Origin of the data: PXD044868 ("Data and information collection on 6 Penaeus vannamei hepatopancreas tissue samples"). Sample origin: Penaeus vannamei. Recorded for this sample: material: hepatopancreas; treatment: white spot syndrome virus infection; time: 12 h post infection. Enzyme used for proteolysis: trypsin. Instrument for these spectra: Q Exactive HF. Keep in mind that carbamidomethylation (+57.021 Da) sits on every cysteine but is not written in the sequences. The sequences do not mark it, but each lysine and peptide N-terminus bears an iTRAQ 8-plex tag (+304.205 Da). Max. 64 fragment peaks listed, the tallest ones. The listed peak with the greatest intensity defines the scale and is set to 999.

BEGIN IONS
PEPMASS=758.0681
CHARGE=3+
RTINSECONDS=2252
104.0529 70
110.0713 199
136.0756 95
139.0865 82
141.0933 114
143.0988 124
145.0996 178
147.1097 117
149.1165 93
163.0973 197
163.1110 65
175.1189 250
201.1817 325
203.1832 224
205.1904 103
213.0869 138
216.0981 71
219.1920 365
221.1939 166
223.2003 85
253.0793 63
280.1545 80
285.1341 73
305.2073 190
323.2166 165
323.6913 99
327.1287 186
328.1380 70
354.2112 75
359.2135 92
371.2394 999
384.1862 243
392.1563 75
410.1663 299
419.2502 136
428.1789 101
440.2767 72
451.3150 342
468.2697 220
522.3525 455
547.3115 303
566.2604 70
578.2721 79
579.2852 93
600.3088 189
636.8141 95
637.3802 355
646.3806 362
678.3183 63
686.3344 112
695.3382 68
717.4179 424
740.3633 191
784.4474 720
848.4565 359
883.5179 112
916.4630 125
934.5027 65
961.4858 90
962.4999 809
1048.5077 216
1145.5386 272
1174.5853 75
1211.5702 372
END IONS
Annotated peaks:
ion	m/z
immonium M	104.0529
internal NPN[Deamidated]	327.1287
b1	419.2502
internal PN[Deamidated]NT	428.1789
y1	451.3150
y2	522.3525
b2	547.3115
y3	637.3802
b3	646.3806
b4	717.4179
y4	784.4474
b5	848.4565
y5	883.5179
a6	934.5027
b6	962.4999
b8	1174.5853
ID: NQVAMNPN[Deamidated]NTVFDAK (80%); else NQVAMNPNN[Deamidated]TVFDAK (15%)
The peaks do not settle the modification site.
Observed mass: 2271.182 Da